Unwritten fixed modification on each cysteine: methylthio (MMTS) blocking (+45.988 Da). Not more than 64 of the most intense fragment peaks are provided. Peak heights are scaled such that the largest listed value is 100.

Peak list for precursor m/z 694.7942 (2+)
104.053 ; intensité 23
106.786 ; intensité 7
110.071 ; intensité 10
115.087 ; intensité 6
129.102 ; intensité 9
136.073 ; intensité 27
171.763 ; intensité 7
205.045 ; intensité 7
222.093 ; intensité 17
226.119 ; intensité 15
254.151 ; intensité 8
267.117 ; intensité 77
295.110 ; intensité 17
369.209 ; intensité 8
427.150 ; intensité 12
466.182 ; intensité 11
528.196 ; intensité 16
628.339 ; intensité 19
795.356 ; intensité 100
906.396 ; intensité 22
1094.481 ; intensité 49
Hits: {"MYGNQPGLTMCK": "90%"}
Precursor error: -1.3 ppm; Matched intensity: 75%; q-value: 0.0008; Taxon: Homo sapiens; Specificity: one end was not made by the enzyme; Residues the ladder does not order: M1-Y2, G3-N4, P6-L8, M10-K12
Ion assignments:
104.053 ; intensité 23 = imm M
106.786 ; intensité 7 = unassigned
110.071 ; intensité 10 = unassigned
115.087 ; intensité 6 = unassigned
129.102 ; intensité 9 = y1-H2O
136.073 ; intensité 27 = unassigned
171.763 ; intensité 7 = unassigned
205.045 ; intensité 7 = unassigned
222.093 ; intensité 17 = unassigned
226.119 ; intensité 15 = internal QP
254.151 ; intensité 8 = unassigned
267.117 ; intensité 77 = a2
295.110 ; intensité 17 = b2
369.209 ; intensité 8 = unassigned
427.150 ; intensité 12 = y3
466.182 ; intensité 11 = b4
528.196 ; intensité 16 = y4
628.339 ; intensité 19 = unassigned
795.356 ; intensité 100 = y7
906.396 ; intensité 22 = y8-NH3
1094.481 ; intensité 49 = y10

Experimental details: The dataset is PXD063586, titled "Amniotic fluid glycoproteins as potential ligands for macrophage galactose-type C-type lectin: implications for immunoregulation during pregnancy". Organism of origin: Homo sapiens. Conditions of this sample: material: amniotic fluid. The protease used was trypsin. Acquisition was done on Orbitrap Exploris 480.